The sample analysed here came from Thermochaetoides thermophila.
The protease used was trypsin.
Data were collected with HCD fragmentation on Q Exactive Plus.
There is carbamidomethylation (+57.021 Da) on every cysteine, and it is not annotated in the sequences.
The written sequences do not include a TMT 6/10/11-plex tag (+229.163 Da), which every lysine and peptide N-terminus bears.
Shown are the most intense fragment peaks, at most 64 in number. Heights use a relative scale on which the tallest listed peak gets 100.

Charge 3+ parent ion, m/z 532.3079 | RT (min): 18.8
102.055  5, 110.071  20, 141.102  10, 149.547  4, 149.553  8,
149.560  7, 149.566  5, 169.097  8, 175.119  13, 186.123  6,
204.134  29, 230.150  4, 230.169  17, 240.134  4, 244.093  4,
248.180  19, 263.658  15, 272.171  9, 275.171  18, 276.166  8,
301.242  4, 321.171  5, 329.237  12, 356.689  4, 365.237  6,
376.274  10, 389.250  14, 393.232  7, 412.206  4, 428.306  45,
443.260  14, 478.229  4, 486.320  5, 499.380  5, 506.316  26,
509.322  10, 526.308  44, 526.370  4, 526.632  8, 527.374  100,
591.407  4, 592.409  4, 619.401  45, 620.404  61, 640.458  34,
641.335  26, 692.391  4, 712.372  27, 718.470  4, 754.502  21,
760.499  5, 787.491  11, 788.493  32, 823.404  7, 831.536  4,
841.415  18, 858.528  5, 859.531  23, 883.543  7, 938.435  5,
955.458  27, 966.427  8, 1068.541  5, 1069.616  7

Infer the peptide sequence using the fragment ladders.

With a charge of 3+, the precursor at m/z 532.3079 amounts to 1593.902 Da as a neutral molecule.

y series, reading in from the C-terminus, initial value water plus a proton (19.018):
y1 175.119: +156.101 = R
y2 276.166: +101.047 = T
y3 389.250: +113.084 = L/I
y4 526.308: +137.058 = H
y5 641.335: +115.027 = D
y6 712.372: +71.037 = A
y7 841.415: +129.043 = E
y8 955.458: +114.043 = N
y9 1068.541: +113.083 = L/I
Mass difference, last y ion to MH+: 526.37 = residues left unassigned

b series (read from the N-terminus; start 1.007, a proton):
b1 329.237: +328.230 = V with the terminal +229.16
b2 428.306: +99.069 = V
b3 527.374: +99.068 = V
b4 640.458: +113.084 = L/I
b5 754.502: +114.044 = N
b6 883.543: +129.041 = E
b 1069.616: +186.073 = a gap (could be W, or A + D, or E + G, in either order)

The peptide in the match is VVVINEADHLTR, at 1593.904 Da by calculation. Telling L from I takes more than these masses.

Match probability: 0.99
Matched peaks: {"b3": 527.37, "b2": 428.31, "y4": 526.31, "b4": 640.46, "y8": 955.46, "y6": 712.37, "y5": 641.34, "b5": 754.50, "Imm-H": 110.07, "y7": 841.42, "intact tag": 230.17, "y4++": 263.66, "y3": 389.25, "y1": 175.12, "b1": 329.24, "y2": 276.17, "p-NH3+++": 526.63, "b8": 1069.62, "y7-H2O": 823.40, "b6": 883.54, "y3-H2O++": 186.12, "a3": 499.38, "y8-NH3": 938.44, "y5++": 321.17, "y9": 1068.54, "Imm-E": 102.06, "y6++": 356.69, "int NE": 244.09, "y8++": 478.23, "a1": 301.24, "y7-H2O++": 412.21}